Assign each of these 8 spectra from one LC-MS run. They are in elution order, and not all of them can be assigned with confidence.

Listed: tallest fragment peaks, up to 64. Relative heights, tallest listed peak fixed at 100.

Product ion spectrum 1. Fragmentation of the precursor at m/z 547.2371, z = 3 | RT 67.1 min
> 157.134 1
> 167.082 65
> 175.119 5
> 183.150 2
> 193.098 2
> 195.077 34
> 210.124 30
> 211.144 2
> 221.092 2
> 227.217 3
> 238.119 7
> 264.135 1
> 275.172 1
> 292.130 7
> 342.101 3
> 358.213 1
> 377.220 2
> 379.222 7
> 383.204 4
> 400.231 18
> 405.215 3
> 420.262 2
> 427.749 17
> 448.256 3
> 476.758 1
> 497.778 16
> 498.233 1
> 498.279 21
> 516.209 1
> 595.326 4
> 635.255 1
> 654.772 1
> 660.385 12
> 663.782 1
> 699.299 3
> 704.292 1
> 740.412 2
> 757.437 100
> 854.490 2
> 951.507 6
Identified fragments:
m/z 275.172: y3+
m/z 663.782: y12++
m/z 699.299: y13++
m/z 654.772: y12-H2O++
Suggested sequence: NQAESDYVFSSVAGK with a calcium ion in place of two protons (+37.947 Da) (unlocalised), probability 0.40
Measured neutral mass: 1638.689 Da

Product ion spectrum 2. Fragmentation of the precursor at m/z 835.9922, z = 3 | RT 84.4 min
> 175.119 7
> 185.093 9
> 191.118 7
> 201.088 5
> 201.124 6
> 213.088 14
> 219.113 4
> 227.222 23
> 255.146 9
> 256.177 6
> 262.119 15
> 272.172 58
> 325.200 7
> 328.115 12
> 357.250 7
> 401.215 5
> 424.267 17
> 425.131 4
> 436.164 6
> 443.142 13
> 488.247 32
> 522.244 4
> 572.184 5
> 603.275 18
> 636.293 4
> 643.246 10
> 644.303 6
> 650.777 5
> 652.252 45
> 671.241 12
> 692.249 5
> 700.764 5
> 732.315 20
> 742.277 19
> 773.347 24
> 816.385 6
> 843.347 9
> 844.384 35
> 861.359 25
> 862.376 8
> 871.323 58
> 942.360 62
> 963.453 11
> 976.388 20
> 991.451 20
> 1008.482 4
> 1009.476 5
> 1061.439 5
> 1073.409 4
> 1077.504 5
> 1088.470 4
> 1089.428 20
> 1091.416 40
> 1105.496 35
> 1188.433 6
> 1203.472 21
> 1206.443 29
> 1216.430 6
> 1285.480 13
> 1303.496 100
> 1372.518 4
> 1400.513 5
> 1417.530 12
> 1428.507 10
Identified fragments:
m/z 175.119: y1+
m/z 272.172: y2+
m/z 401.215: y3+
m/z 488.247: y4+
m/z 603.275: y5+
m/z 732.315: y6+
m/z 861.359: y7+
m/z 976.388: y8+
m/z 1091.416: y9+
m/z 1206.443: y10+
m/z 1303.496: y11+
m/z 652.252: y11++
m/z 1417.530: y12+
m/z 256.177: b2+
m/z 522.244: b4+
m/z 671.241: b5+
m/z 742.277: b6+
m/z 871.323: b7+
m/z 436.164: b7++
m/z 942.360: b8+
m/z 1089.428: b9+
m/z 1203.472: b10+
m/z 255.146: y2-NH3+
m/z 843.347: y7-H2O+
m/z 1073.409: y9-H2O+
m/z 1188.433: y10-H2O+
m/z 1285.480: y11-H2O+
m/z 643.246: y11-H2O++
m/z 1400.513: y12-NH3+
m/z 700.764: y12-NH3++
m/z 325.200: b3-H3PO4+
m/z 424.267: b4-H3PO4+
m/z 644.303: b6-H3PO4+
m/z 773.347: b7-H3PO4+
m/z 844.384: b8-H3PO4+
m/z 991.451: b9-H3PO4+
m/z 1105.496: b10-H3PO4+
m/z 1061.439: a9+
m/z 185.093: internal PD-CO
m/z 191.118: internal AF-CO
m/z 201.088: internal AE
m/z 213.088: internal PD
m/z 219.113: internal AF
m/z 262.119: internal FN
m/z 328.115: internal PDD
m/z 443.142: internal PDDD
m/z 572.184: internal PDDDE
Suggested sequence: RVS[+79.9663]VC[+45.9877]AEAFNPDDDEEDSEPR, probability 0.90
Species: Danio rerio
Measured neutral mass: 2504.955 Da

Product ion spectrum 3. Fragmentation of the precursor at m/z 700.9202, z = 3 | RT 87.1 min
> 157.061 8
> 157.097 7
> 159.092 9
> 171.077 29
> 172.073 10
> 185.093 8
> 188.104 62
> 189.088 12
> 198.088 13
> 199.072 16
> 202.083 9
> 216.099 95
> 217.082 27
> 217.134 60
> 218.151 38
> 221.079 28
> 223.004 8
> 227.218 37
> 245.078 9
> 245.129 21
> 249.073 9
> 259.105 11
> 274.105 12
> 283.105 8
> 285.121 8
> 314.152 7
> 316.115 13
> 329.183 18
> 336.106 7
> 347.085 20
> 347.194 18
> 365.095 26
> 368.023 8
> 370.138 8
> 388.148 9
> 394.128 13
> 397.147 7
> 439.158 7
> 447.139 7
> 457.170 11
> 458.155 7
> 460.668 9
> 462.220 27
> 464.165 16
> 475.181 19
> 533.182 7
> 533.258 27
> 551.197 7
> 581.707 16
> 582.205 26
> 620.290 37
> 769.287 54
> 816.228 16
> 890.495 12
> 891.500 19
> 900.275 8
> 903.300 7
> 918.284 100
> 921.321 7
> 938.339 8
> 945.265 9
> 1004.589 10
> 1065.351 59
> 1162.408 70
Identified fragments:
m/z 218.151: y2+
m/z 347.194: y3+
m/z 462.220: y4+
m/z 533.258: y5+
m/z 620.290: y6+
m/z 769.287: y7+
m/z 918.284: y8+
m/z 1065.351: y9+
m/z 533.182: y9++
m/z 1162.408: y10+
m/z 581.707: y10++
m/z 216.099: b2+
m/z 365.095: b3+
m/z 464.165: b4+
m/z 551.197: b5+
m/z 938.339: b9+
m/z 329.183: y3-H2O+
m/z 900.275: y8-H2O+
m/z 198.088: b2-H2O+
m/z 199.072: b2-NH3+
m/z 347.085: b3-H2O+
m/z 447.139: b4-NH3+
m/z 188.104: a2+
m/z 157.097: internal SP-CO
m/z 172.073: internal GN
m/z 185.093: internal SP
m/z 189.088: internal SE-CO
m/z 202.083: internal NS
m/z 217.082: internal SE
m/z 217.134: internal PF-CO
m/z 221.079: internal C[+45.9877]V-CO
m/z 245.078: internal DE
m/z 245.129: internal PF
m/z 249.073: internal C[+45.9877]V
m/z 259.105: internal GNS
m/z 274.105: internal SEG
m/z 316.115: internal ADE
m/z 336.106: internal C[+45.9877]VS
m/z 388.148: internal SEGN
m/z 394.128: internal PFC[+45.9877]
m/z 582.205: y10++ iso1
Suggested sequence: NTC[+45.9877]VSEGNSPFC[+45.9877]C[+45.9877]SADEAK with an M+1 precursor, probability 0.90
Species: Danio rerio
Measured neutral mass: 2099.739 Da (M+1 peak)

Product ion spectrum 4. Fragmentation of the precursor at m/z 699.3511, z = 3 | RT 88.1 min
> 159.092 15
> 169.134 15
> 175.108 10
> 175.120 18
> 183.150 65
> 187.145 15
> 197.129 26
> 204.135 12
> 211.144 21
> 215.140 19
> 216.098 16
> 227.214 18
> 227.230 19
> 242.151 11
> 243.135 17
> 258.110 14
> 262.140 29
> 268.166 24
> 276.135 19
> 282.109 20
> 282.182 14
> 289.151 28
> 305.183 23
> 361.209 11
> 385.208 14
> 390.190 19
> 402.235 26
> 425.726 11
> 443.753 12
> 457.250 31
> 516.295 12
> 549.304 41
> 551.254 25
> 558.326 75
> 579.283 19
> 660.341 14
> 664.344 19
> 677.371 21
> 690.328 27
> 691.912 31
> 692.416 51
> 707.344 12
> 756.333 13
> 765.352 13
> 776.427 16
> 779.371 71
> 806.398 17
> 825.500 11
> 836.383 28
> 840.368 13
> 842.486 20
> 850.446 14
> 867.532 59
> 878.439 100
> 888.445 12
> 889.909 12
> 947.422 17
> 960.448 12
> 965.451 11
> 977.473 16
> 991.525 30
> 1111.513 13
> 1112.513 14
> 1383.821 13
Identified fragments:
m/z 262.140: y2+
m/z 361.209: y3+
m/z 579.283: y5+
m/z 707.344: y6+
m/z 836.383: y7+
m/z 1111.513: y9+
m/z 215.140: b2+
m/z 947.422: y8-NH3+
m/z 197.129: b2-H2O+
m/z 268.166: b3-H2O+
m/z 187.145: a2+
m/z 1112.513: y9+ iso1
Suggested sequence: LTALQSQLEFQEQSMVDK with an M+1 precursor, probability 0.85
Monoisotopic mass: 2094.0303 Da
Bond coverage: 7 of 17
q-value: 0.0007
Species: Danio rerio
Measured neutral mass: 2095.031 Da (M+1 peak)
Order taken from the database: L1-T2, A3-E9, F10-Q11, S14-M15, D17-K18

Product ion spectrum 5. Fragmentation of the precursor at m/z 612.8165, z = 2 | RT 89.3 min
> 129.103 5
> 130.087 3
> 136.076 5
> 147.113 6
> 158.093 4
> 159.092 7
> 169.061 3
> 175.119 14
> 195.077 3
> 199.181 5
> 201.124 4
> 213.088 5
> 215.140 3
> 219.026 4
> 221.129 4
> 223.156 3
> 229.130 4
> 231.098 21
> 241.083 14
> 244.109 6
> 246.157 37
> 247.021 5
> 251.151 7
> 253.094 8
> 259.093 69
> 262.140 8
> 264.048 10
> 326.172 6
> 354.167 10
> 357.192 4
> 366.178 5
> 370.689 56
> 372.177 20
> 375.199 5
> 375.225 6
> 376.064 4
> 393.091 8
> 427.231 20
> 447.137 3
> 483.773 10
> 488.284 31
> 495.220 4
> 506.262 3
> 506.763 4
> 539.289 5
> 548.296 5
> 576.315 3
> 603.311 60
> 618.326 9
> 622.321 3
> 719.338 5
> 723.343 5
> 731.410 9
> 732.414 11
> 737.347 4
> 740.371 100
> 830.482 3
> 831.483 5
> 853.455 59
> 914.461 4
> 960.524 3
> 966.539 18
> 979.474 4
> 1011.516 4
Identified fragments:
m/z 175.119: y1+
m/z 246.157: y2+
m/z 375.199: y3+
m/z 488.284: y4+
m/z 603.311: y5+
m/z 740.371: y6+
m/z 370.689: y6++
m/z 853.455: y7+
m/z 427.231: y7++
m/z 966.539: y8+
m/z 483.773: y8++
m/z 548.296: y9++
m/z 259.093: b2+
m/z 372.177: b3+
m/z 622.321: b5+
m/z 737.347: b6+
m/z 979.474: b8+
m/z 158.093: y1-NH3+
m/z 229.130: y2-NH3+
m/z 357.192: y3-H2O+
m/z 723.343: y6-NH3+
m/z 539.289: y9-H2O++
m/z 241.083: b2-H2O+
m/z 354.167: b3-H2O+
m/z 719.338: b6-H2O+
m/z 231.098: a2+
m/z 223.156: internal LH-CO
m/z 251.151: internal LH
m/z 253.094: internal HD
m/z 366.178: internal LHD
m/z 495.220: internal HDLE
Suggested sequence: EEILHDLEAR, probability 0.99
Monoisotopic mass: 1223.6146 Da
Bond coverage: 9 of 9
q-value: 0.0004
Species: Danio rerio
Measured neutral mass: 1223.618 Da
Order taken from the database: none

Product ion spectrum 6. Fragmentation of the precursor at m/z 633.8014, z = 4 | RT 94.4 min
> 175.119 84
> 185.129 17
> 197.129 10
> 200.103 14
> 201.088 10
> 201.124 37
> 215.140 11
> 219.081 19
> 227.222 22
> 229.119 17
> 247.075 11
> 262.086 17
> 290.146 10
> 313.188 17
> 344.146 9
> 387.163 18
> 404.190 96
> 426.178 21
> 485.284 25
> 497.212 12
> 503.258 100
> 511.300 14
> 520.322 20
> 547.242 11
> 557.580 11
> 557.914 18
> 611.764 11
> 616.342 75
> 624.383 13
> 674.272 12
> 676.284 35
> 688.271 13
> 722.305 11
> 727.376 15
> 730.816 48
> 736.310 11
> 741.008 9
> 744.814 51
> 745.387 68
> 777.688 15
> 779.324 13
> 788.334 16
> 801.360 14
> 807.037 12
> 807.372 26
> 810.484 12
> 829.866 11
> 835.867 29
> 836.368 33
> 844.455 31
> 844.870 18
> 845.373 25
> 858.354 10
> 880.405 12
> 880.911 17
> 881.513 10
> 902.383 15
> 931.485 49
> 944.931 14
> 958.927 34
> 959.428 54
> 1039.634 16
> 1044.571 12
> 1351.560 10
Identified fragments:
m/z 175.119: y1+
m/z 290.146: y2+
m/z 404.190: y3+
m/z 503.258: y4+
m/z 616.342: y5+
m/z 745.387: y6+
m/z 844.455: y7+
m/z 931.485: y8+
m/z 1044.571: y9+
m/z 807.037: y20+++
m/z 185.129: b2+
m/z 313.188: b3+
m/z 722.305: b6+
m/z 1351.560: b11+
m/z 744.814: b12++
m/z 801.360: b13++
m/z 844.870: b14++
m/z 958.927: b16++
m/z 387.163: y3-NH3+
m/z 727.376: y6-H2O+
m/z 835.867: b14-H2O++
m/z 200.103: internal AQ
m/z 201.124: internal LS
m/z 229.119: internal VE
m/z 807.372: y20+++ iso1
m/z 836.368: b14-H2O++ iso1
m/z 845.373: b14++ iso1
m/z 959.428: b16++ iso1
Suggested sequence: IAQLEEELEEEHLSVELVNDR, carrying a calcium ion in place of two protons (+37.947 Da) at an undetermined site, probability 0.90
Species: Danio rerio
Measured neutral mass: 2531.176 Da

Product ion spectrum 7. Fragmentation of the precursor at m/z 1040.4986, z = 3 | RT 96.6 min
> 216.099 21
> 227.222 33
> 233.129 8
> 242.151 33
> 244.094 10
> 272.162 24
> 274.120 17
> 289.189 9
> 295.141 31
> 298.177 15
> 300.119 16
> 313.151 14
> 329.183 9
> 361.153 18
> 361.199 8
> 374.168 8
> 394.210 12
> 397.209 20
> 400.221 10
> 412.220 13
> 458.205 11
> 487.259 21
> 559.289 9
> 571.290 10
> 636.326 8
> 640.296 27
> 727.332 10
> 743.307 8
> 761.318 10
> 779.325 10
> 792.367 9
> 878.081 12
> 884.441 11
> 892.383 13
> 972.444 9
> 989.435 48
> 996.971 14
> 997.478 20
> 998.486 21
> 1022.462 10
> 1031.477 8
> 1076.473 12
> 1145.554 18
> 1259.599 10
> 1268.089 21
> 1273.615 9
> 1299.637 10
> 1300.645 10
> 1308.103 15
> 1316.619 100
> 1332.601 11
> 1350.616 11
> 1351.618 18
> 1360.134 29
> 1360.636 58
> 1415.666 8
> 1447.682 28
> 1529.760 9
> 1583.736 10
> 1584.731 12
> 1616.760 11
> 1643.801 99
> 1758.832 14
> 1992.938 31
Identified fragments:
m/z 361.199: y2+
m/z 636.326: y4+
m/z 884.441: y6+
m/z 998.486: y7+
m/z 1145.554: y8+
m/z 1273.615: y9+
m/z 1447.682: y11+
m/z 1643.801: y13+
m/z 1992.938: y16+
m/z 996.971: y16++
m/z 1268.089: y21++
m/z 1316.619: y22++
m/z 1360.134: y23++
m/z 272.162: b3+
m/z 400.221: b4+
m/z 1758.832: b17+
m/z 1308.103: y22-NH3++
m/z 1351.618: y23-NH3++
m/z 216.099: internal QS
m/z 242.151: internal IQ
m/z 244.094: internal NE
m/z 295.141: internal QSP-H2O
m/z 313.151: internal QSP
m/z 329.183: internal IQS
m/z 397.209: internal PPTT
m/z 640.296: internal PPTTNE
m/z 997.478: y16++ iso1
m/z 1360.636: y23++ iso1
Suggested sequence: SAIQSPPTTNEPHDPVSSQFNTFQFWR with an M+1 precursor, probability 0.99
Monoisotopic mass: 3117.4581 Da
Bond coverage: 14 of 26
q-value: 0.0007
Species: Danio rerio
Measured neutral mass: 3118.474 Da (M+1 peak)
Order taken from the database: S1-I3, P7-E11, P12-D14, P15-V16, T22-F23, Q24-F25, W26-R27

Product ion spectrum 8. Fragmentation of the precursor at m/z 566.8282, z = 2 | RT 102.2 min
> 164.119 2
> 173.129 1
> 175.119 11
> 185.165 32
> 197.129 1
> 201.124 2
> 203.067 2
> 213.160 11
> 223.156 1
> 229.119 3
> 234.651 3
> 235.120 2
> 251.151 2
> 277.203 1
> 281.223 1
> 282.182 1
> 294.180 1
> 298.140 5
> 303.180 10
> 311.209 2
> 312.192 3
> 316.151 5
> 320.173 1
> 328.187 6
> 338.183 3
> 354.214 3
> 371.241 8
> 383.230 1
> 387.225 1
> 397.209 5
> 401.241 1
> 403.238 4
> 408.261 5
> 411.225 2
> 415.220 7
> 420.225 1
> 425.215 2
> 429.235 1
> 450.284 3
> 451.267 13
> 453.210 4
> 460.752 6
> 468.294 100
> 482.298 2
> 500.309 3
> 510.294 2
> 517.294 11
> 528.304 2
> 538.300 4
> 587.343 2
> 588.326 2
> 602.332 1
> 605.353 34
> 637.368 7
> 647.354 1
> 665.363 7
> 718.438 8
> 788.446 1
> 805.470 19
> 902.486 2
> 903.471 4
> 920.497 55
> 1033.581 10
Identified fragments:
m/z 175.119: y1+
m/z 371.241: y3+
m/z 468.294: y4+
m/z 605.353: y5+
m/z 303.180: y5++
m/z 718.438: y6+
m/z 805.470: y7+
m/z 403.238: y7++
m/z 920.497: y8+
m/z 460.752: y8++
m/z 1033.581: y9+
m/z 517.294: y9++
m/z 213.160: b2+
m/z 328.187: b3+
m/z 415.220: b4+
m/z 528.304: b5+
m/z 665.363: b6+
m/z 354.214: y3-NH3+
m/z 450.284: y4-H2O+
m/z 451.267: y4-NH3+
m/z 588.326: y5-NH3+
m/z 788.446: y7-NH3+
m/z 902.486: y8-H2O+
m/z 903.471: y8-NH3+
m/z 397.209: b4-H2O+
m/z 510.294: b5-H2O+
m/z 647.354: b6-H2O+
m/z 185.165: a2+
m/z 387.225: a4+
m/z 500.309: a5+
m/z 637.368: a6+
m/z 173.129: internal SL-CO
m/z 197.129: internal PV
m/z 201.124: internal SL
m/z 203.067: internal DS
m/z 223.156: internal LH-CO
m/z 229.119: internal LD
m/z 235.120: internal HP
m/z 251.151: internal LH
m/z 294.180: internal PPV
m/z 298.140: internal LDS-H2O
m/z 316.151: internal LDS
m/z 320.173: internal SLH-H2O
m/z 338.183: internal SLH
m/z 429.235: internal LDSL
m/z 453.210: internal DSLH
Suggested sequence: VLDSLHPPVR, probability 0.99
Monoisotopic mass: 1131.6400 Da
Bond coverage: 8 of 9
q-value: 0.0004
Species: Danio rerio
Measured neutral mass: 1131.642 Da
Order taken from the database: P8-V9

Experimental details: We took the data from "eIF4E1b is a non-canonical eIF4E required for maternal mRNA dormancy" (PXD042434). The biological material was derived from Danio rerio. Proteolysis was carried out with trypsin. MS2 fragmentation method: HCD.